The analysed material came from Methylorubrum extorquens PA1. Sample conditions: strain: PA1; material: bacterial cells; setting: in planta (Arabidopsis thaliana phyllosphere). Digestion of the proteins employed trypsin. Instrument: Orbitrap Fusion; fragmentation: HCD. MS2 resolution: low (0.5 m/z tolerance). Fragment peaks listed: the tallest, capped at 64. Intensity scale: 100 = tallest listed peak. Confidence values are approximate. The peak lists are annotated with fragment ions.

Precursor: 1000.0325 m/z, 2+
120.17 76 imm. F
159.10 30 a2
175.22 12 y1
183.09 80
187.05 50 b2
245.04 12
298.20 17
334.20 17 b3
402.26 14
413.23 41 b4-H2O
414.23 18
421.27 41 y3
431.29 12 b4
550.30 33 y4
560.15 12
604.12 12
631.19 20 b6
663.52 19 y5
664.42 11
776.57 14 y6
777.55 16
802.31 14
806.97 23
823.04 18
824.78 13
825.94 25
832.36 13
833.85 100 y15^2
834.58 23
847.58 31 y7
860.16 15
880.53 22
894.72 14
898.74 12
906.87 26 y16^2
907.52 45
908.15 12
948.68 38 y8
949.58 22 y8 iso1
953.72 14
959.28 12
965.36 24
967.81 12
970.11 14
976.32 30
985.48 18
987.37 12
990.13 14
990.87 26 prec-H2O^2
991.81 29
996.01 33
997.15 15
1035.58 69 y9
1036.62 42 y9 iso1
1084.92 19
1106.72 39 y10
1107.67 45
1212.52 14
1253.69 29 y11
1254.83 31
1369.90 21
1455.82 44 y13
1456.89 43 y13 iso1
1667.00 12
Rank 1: SVFPISDFASTALLEFVR
Probability: 0.99
Molecular formula: C94H143N21O27
Calculated mass: 1998.0462 Da
Intensity explained: 52%
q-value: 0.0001
Protein match: DNA-directed RNA polymerase subunit beta (rpoB, A9W8N8)
Location: 59-76
Taxon: Methylorubrum extorquens
Stretches of unproven order: S1-V2, F16-V17